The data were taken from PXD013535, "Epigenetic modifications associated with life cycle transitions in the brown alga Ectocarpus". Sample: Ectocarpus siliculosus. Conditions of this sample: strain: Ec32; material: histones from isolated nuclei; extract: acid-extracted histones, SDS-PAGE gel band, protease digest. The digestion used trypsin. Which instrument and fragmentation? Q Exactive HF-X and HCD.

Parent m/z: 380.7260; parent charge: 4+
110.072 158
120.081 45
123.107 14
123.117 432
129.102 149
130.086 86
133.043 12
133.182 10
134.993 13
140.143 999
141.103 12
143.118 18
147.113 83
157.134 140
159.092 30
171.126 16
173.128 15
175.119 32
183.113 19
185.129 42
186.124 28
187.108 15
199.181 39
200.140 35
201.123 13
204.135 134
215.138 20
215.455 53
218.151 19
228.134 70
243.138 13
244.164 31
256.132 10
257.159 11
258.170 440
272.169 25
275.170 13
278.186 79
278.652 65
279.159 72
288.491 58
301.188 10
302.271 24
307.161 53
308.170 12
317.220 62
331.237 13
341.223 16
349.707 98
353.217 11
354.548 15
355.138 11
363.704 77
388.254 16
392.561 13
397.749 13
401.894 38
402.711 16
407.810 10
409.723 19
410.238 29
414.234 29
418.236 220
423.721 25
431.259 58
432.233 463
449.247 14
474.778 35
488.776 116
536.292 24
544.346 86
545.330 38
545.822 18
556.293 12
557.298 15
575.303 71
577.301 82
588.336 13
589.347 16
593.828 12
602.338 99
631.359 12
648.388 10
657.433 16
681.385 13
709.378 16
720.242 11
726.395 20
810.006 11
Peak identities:
147.113 y1 +K
204.135 y2 +G
317.220 y3 +I
431.259 y4 +N
544.346 y5 +L
657.433 y6 +I
397.749 y7 2+ +H
556.293 b4
278.652 b4 2+
307.161 b5 2+ +G
726.395 b6 +I
363.704 b6 2+
432.233 b7 2+ +H
288.491 b7 3+
488.776 b8 2+ +I
602.338 b10 2+ +LN
401.894 b10 3+
129.102 y1-H2O
130.086 y1-NH3
186.124 y2-H2O
187.108 y2-NH3
414.234 y4-NH3
709.378 b6-NH3
423.721 b7-NH3 2+
593.828 b10-NH3 2+
308.170 GIH internal
110.072 imm. H
Putative peptide: RRQDGIHILNIGK
Confidence in the match: 99%
Modifications: none; Molecular formula: C65H114N24O18; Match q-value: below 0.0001; Source protein: Small ribosomal subunit protein uS2 (Esi_0110_0002, D7FHP2); Location: 43-55